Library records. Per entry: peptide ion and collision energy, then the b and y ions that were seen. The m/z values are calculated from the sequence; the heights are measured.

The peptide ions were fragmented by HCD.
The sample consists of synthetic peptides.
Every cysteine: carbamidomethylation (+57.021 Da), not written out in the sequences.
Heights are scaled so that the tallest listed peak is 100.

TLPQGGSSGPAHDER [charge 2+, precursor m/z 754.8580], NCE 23
Mz=215.139, i=2, ann=b(2)
Mz=304.162, i=5, ann=y(2)
Mz=312.192, i=1, ann=b(3)
Mz=419.188, i=1, ann=y(3)
Mz=497.272, i=1, ann=b(5)
Mz=556.247, i=1, ann=y(4)
Mz=647.792, i=100, ann=y(13)++
Mz=704.334, i=1, ann=y(14)++
Mz=724.337, i=1, ann=y(6)
Mz=781.359, i=2, ann=y(7)
Mz=868.391, i=1, ann=y(8)
Mz=953.469, i=1, ann=b(11)
Mz=1069.466, i=3, ann=y(11)
Mz=1090.528, i=1, ann=b(12)
Mz=1197.524, i=1, ann=y(12)
Mz=1205.555, i=3, ann=b(13)
Mz=1294.577, i=3, ann=y(13)

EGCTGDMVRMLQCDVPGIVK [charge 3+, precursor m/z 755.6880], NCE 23
Mz=147.113, i=22, ann=y(1)
Mz=187.071, i=4, ann=b(2)
Mz=347.102, i=19, ann=b(3)
Mz=508.266, i=10, ann=y(9)++
Mz=513.340, i=27, ann=y(5)
Mz=569.228, i=7, ann=b(10)++
Mz=630.328, i=5, ann=y(11)++
Mz=689.799, i=6, ann=b(12)++
Mz=708.379, i=47, ann=y(12)++
Mz=727.435, i=8, ann=y(7)
Mz=757.913, i=24, ann=y(13)++
Mz=823.433, i=32, ann=y(14)++
Mz=827.328, i=8, ann=b(14)++
Mz=880.946, i=39, ann=y(15)++
Mz=887.466, i=42, ann=y(8)
Mz=909.457, i=100, ann=y(16)++
Mz=959.981, i=67, ann=y(17)++
Mz=1015.524, i=29, ann=y(9)

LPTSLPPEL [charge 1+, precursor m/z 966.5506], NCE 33
Mz=211.144, i=4, ann=b(2)
Mz=261.145, i=1, ann=y(2)
Mz=312.192, i=2, ann=b(3)
Mz=358.197, i=19, ann=y(3)
Mz=399.224, i=11, ann=b(4)
Mz=455.250, i=100, ann=y(4)
Mz=512.308, i=2, ann=b(5)
Mz=568.334, i=1, ann=y(5)
Mz=609.361, i=1, ann=b(6)

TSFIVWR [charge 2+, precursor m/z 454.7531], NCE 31
Mz=175.119, i=33, ann=y(1)
Mz=189.087, i=35, ann=b(2)
Mz=336.155, i=9, ann=b(3)
Mz=361.198, i=23, ann=y(2)
Mz=460.267, i=91, ann=y(3)
Mz=573.351, i=100, ann=y(4)
Mz=720.419, i=97, ann=y(5)
Mz=807.451, i=27, ann=y(6)

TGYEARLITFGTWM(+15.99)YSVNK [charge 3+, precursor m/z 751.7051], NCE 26
Mz=131.081, i=16, ann=y(2)++
Mz=147.113, i=29, ann=y(1)
Mz=159.076, i=31, ann=b(2)
Mz=261.156, i=53, ann=y(2)
Mz=322.140, i=21, ann=b(3)
Mz=360.224, i=12, ann=y(3)
Mz=396.206, i=18, ann=b(7)++
Mz=447.256, i=40, ann=y(4)
Mz=451.182, i=15, ann=b(4)
Mz=452.748, i=11, ann=b(8)++
Mz=472.221, i=49, ann=y(7)++
Mz=503.272, i=34, ann=b(9)++
Mz=522.745, i=22, ann=y(8)++
Mz=551.255, i=10, ann=y(9)++
Mz=576.806, i=13, ann=b(10)++
Mz=605.317, i=12, ann=b(11)++
Mz=610.320, i=65, ann=y(5)
Mz=624.790, i=44, ann=y(10)++
Mz=678.321, i=16, ann=b(6)
Mz=748.880, i=11, ann=b(13)++
Mz=757.355, i=100, ann=y(6)
Mz=791.405, i=60, ann=b(7)
Mz=822.398, i=23, ann=b(14)++
Mz=866.448, i=19, ann=y(14)++
Mz=901.967, i=29, ann=y(15)++
Mz=903.930, i=11, ann=b(15)++
Mz=904.489, i=78, ann=b(8)
Mz=943.434, i=66, ann=y(7)
Mz=947.446, i=34, ann=b(16)++
Mz=966.488, i=45, ann=y(16)++
Mz=996.980, i=48, ann=b(17)++
Mz=1005.536, i=77, ann=b(9)
Mz=1044.482, i=28, ann=y(8)
Mz=1048.020, i=27, ann=y(17)++
Mz=1076.530, i=21, ann=y(18)++
Mz=1101.503, i=80, ann=y(9)
Mz=1152.605, i=42, ann=b(10)
Mz=1209.626, i=41, ann=b(11)
Mz=1248.572, i=34, ann=y(10)
Mz=1310.674, i=41, ann=b(12)
Mz=1349.620, i=31, ann=y(11)

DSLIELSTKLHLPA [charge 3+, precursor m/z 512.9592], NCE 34
Mz=187.108, i=100, ann=y(2)
Mz=203.066, i=15, ann=b(2)
Mz=300.192, i=8, ann=y(3)
Mz=316.150, i=4, ann=b(3)
Mz=429.234, i=1, ann=b(4)
Mz=433.758, i=2, ann=y(8)++
Mz=437.251, i=1, ann=y(4)
Mz=490.300, i=6, ann=y(9)++
Mz=550.335, i=2, ann=y(5)
Mz=554.822, i=7, ann=y(10)++
Mz=611.364, i=10, ann=y(11)++
Mz=619.343, i=1, ann=b(11)++
Mz=667.906, i=3, ann=y(12)++
Mz=678.430, i=1, ann=y(6)
Mz=779.477, i=2, ann=y(7)
Mz=866.509, i=5, ann=y(8)
Mz=979.594, i=3, ann=y(9)
Mz=1100.620, i=1, ann=b(10)
Mz=1108.636, i=2, ann=y(10)

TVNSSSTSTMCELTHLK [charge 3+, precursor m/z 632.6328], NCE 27
Mz=147.113, i=9, ann=y(1)
Mz=201.123, i=41, ann=b(2)
Mz=260.197, i=6, ann=y(2)
Mz=315.166, i=2, ann=b(3)
Mz=397.256, i=5, ann=y(3)
Mz=498.303, i=7, ann=y(4)
Mz=610.294, i=4, ann=y(10)++
Mz=611.388, i=4, ann=y(5)
Mz=660.818, i=2, ann=y(11)++
Mz=704.334, i=13, ann=y(12)++
Mz=740.430, i=5, ann=y(6)
Mz=747.850, i=17, ann=y(13)++
Mz=791.366, i=20, ann=y(14)++
Mz=848.387, i=100, ann=y(15)++
Mz=897.922, i=2, ann=y(16)++
Mz=900.461, i=14, ann=y(7)
Mz=1031.501, i=8, ann=y(8)
Mz=1132.549, i=7, ann=y(9)
Mz=1219.581, i=8, ann=y(10)
Mz=1320.629, i=2, ann=y(11)
Mz=1407.661, i=2, ann=y(12)

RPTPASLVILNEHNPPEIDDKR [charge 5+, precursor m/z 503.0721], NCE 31
Mz=175.119, i=15, ann=y(1)
Mz=209.624, i=8, ann=y(3)++
Mz=226.634, i=10, ann=b(4)++
Mz=254.161, i=31, ann=b(2)
Mz=267.138, i=4, ann=y(4)++
Mz=303.214, i=68, ann=y(2)
Mz=305.669, i=9, ann=b(6)++
Mz=323.680, i=17, ann=y(5)++
Mz=355.209, i=53, ann=b(3)
Mz=362.211, i=8, ann=b(7)++
Mz=407.539, i=4, ann=y(10)+++
Mz=411.745, i=6, ann=b(8)++
Mz=418.241, i=14, ann=y(3)
Mz=436.727, i=8, ann=y(7)++
Mz=485.254, i=56, ann=y(8)++
Mz=488.567, i=13, ann=y(12)+++
Mz=523.299, i=53, ann=b(5)
Mz=526.262, i=49, ann=y(13)+++
Mz=533.268, i=27, ann=y(4)
Mz=542.275, i=9, ann=y(9)++
Mz=563.957, i=54, ann=y(14)+++
Mz=596.979, i=13, ann=y(15)+++
Mz=610.331, i=100, ann=b(6)
Mz=610.805, i=21, ann=y(10)++
Mz=646.352, i=26, ann=y(5)
Mz=675.326, i=6, ann=y(11)++
Mz=723.415, i=67, ann=b(7)
Mz=732.347, i=53, ann=y(12)++
Mz=775.394, i=18, ann=y(6)
Mz=788.889, i=99, ann=y(13)++
Mz=822.483, i=18, ann=b(8)
Mz=845.431, i=32, ann=y(14)++
Mz=872.447, i=21, ann=y(7)
Mz=894.966, i=14, ann=y(15)++
Mz=969.500, i=52, ann=y(8)
Mz=1083.543, i=8, ann=y(9)

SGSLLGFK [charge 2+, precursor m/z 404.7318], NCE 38
Mz=145.061, i=61, ann=b(2)
Mz=147.113, i=81, ann=y(1)
Mz=232.093, i=22, ann=b(3)
Mz=294.181, i=43, ann=y(2)
Mz=351.203, i=100, ann=y(3)
Mz=464.287, i=79, ann=y(4)
Mz=577.371, i=18, ann=y(5)
Mz=664.403, i=17, ann=y(6)
Mz=721.424, i=19, ann=y(7)

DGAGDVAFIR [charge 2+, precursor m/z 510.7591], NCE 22
Mz=173.056, i=68, ann=b(2)
Mz=175.119, i=14, ann=y(1)
Mz=244.093, i=75, ann=b(3)
Mz=288.203, i=15, ann=y(2)
Mz=301.114, i=22, ann=b(4)
Mz=303.192, i=1, ann=y(5)++
Mz=360.706, i=1, ann=y(6)++
Mz=389.216, i=2, ann=y(7)++
Mz=416.141, i=28, ann=b(5)
Mz=424.735, i=18, ann=y(8)++
Mz=435.271, i=36, ann=y(3)
Mz=453.246, i=6, ann=y(9)++
Mz=506.309, i=100, ann=y(4)
Mz=515.210, i=19, ann=b(6)
Mz=586.247, i=7, ann=b(7)
Mz=605.377, i=43, ann=y(5)
Mz=720.404, i=25, ann=y(6)
Mz=733.315, i=3, ann=b(8)
Mz=777.425, i=92, ann=y(7)
Mz=846.399, i=2, ann=b(9)
Mz=848.462, i=10, ann=y(8)
Mz=905.484, i=1, ann=y(9)

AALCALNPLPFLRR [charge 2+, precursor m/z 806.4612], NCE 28
Mz=175.119, i=100, ann=y(1)
Mz=256.166, i=18, ann=b(3)
Mz=416.196, i=19, ann=b(4)
Mz=449.785, i=15, ann=y(7)++
Mz=487.233, i=46, ann=b(5)
Mz=506.806, i=22, ann=y(8)++
Mz=600.317, i=42, ann=b(6)
Mz=678.882, i=15, ann=y(11)++
Mz=688.425, i=36, ann=y(5)
Mz=714.360, i=42, ann=b(7)
Mz=735.424, i=32, ann=y(12)++
Mz=898.562, i=57, ann=y(7)
Mz=924.497, i=24, ann=b(9)
Mz=1012.605, i=25, ann=y(8)
Mz=1125.689, i=23, ann=y(9)
Mz=1437.803, i=72, ann=b(13)

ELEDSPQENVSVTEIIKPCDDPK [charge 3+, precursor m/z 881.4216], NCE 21
Mz=147.113, i=1, ann=y(1)
Mz=243.134, i=15, ann=b(2)
Mz=244.166, i=41, ann=y(2)
Mz=359.193, i=3, ann=y(3)
Mz=372.177, i=9, ann=b(3)
Mz=430.203, i=2, ann=y(7)++
Mz=487.203, i=8, ann=b(4)
Mz=543.287, i=1, ann=y(9)++
Mz=574.235, i=21, ann=b(5)
Mz=607.808, i=1, ann=y(10)++
Mz=658.332, i=4, ann=y(11)++
Mz=671.288, i=1, ann=b(6)
Mz=707.866, i=2, ann=y(12)++
Mz=731.303, i=6, ann=y(6)
Mz=751.382, i=12, ann=y(13)++
Mz=799.347, i=1, ann=b(7)
Mz=800.916, i=5, ann=y(14)++
Mz=857.938, i=15, ann=y(15)++
Mz=859.398, i=4, ann=y(7)
Mz=922.459, i=13, ann=y(16)++
Mz=928.389, i=1, ann=b(8)
Mz=972.482, i=2, ann=y(8)
Mz=986.488, i=5, ann=y(17)++
Mz=1035.015, i=100, ann=y(18)++
Mz=1042.432, i=1, ann=b(9)
Mz=1078.531, i=25, ann=y(19)++
Mz=1136.044, i=26, ann=y(20)++
Mz=1141.501, i=2, ann=b(10)
Mz=1200.050, i=8, ann=b(21)++
Mz=1200.565, i=24, ann=y(21)++
Mz=1214.609, i=1, ann=y(10)
Mz=1315.656, i=1, ann=y(11)
Mz=1501.757, i=1, ann=y(13)
Mz=1783.860, i=1, ann=b(16)

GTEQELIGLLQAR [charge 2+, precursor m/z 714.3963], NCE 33
Mz=159.076, i=3, ann=b(2)
Mz=175.119, i=5, ann=y(1)
Mz=246.156, i=6, ann=y(2)
Mz=288.119, i=3, ann=b(3)
Mz=374.215, i=12, ann=y(3)
Mz=416.178, i=4, ann=b(4)
Mz=487.299, i=18, ann=y(4)
Mz=545.220, i=6, ann=b(5)
Mz=600.383, i=11, ann=y(5)
Mz=657.404, i=100, ann=y(6)
Mz=658.304, i=6, ann=b(6)
Mz=770.488, i=57, ann=y(7)
Mz=828.410, i=2, ann=b(8)
Mz=883.572, i=37, ann=y(8)
Mz=941.494, i=1, ann=b(9)
Mz=1012.615, i=24, ann=y(9)
Mz=1140.674, i=8, ann=y(10)
Mz=1269.716, i=2, ann=y(11)